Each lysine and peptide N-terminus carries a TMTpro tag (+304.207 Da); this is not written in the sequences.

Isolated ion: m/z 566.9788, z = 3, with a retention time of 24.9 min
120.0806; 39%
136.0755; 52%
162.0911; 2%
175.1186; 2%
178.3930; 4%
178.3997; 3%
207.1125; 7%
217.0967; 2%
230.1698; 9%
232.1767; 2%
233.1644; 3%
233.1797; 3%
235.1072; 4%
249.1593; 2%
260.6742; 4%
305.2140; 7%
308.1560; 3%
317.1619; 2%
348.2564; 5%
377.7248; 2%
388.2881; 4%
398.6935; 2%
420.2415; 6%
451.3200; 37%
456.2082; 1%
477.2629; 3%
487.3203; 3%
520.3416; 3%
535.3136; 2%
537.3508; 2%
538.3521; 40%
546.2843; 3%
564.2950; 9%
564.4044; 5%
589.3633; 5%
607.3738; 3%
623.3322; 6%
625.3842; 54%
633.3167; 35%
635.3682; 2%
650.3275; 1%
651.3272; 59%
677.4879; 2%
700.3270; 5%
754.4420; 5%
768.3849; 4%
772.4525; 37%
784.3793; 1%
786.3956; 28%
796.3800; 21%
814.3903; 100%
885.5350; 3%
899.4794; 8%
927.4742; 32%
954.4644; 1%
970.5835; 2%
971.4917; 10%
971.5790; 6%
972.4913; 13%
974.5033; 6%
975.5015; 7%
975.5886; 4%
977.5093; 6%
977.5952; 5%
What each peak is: 451.32 = y1 +K; 538.35 = y2 +S; 625.38 = y3 +S; 772.45 = y4 +F; 885.54 = y5 +I; 420.24 = b1 +D; 477.26 = b2 +G; 564.30 = b3 +S; 651.33 = b4 +S; 814.39 = b5 +Y; 927.47 = b6 +I; 520.34 = y2-H2O; 260.67 = y2-H2O++; 607.37 = y3-H2O; 754.44 = y4-H2O; 377.72 = y4-H2O++; 546.28 = b3-H2O; 633.32 = b4-H2O; 796.38 = b5-H2O; 623.33 = a4; 786.40 = a5; 899.48 = a6; 207.11 = int(FS-CO); 217.10 = int(FS-H2O); 235.11 = int(FS); 120.08 = immonium F; 136.08 = immonium Y; 305.21 = intact tag
Interpretation: DGSSYIFSSK, probability 0.99
PTMs: only the fixed ones
Monoisotopic mass: 1697.9121 Da
Mass error: +1.4 ppm
Bonds covered: 9 of 9
Protein: Cell wall protein CWP1 (CWP1, P28319)
Position in protein: 115-124
Residues whose order the peaks leave open: none

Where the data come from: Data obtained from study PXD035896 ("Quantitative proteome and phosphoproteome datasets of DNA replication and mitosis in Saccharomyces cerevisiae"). Source species: Saccharomyces cerevisiae. Protein cleavage by trypsin. Precursor fragmentation: HCD.